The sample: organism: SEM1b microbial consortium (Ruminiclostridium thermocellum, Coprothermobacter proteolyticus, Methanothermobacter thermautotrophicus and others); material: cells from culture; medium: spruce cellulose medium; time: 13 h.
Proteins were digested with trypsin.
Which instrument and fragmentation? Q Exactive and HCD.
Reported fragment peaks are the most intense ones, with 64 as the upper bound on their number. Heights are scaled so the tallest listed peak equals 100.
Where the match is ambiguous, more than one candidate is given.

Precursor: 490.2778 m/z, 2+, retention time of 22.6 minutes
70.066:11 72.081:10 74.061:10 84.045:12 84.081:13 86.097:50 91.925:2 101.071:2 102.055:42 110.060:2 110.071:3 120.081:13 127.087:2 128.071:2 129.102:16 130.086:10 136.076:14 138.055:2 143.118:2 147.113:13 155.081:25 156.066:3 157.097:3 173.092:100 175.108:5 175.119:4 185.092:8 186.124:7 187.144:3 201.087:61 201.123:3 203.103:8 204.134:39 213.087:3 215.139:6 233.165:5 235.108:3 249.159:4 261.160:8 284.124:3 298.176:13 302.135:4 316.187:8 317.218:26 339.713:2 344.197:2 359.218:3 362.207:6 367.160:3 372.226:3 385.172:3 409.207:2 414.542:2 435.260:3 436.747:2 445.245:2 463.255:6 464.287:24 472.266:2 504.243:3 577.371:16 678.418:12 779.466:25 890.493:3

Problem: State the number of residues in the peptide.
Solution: Number of residues: 9.

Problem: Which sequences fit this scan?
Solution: AETTLFLGK
Conf.: confident
Other candidates: nothing close

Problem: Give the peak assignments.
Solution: 74.061 imm(T), 84.045 imm(E-H2O), 84.081 imm(K-NH3), 86.097 imm(L/I), 102.055 imm(E), 120.081 imm(F), 129.102 y1-H2O+, 130.086 y1-NH3+, 147.113 y1+, 173.092 a2+, 175.108 TT-CO internal, 185.092 TT-H2O internal, 186.124 y2-H2O+, 187.144 TL-CO internal, 201.087 b2+, 203.103 TT internal, 204.134 y2+, 215.139 TL internal, 233.165 LF-CO internal, 261.160 LF internal, 284.124 b3-H2O+, 298.176 TTL-H2O internal, 302.135 b3+, 316.187 TTL internal, 317.218 y3+, 339.713 y6++, 344.197 TLF-H2O internal, 362.207 TLF internal, 385.172 b4-H2O+, 463.255 TTLF internal, 464.287 y4+, 577.371 y5+, 678.418 y6+, 779.466 y7+, 890.493 y8-H2O+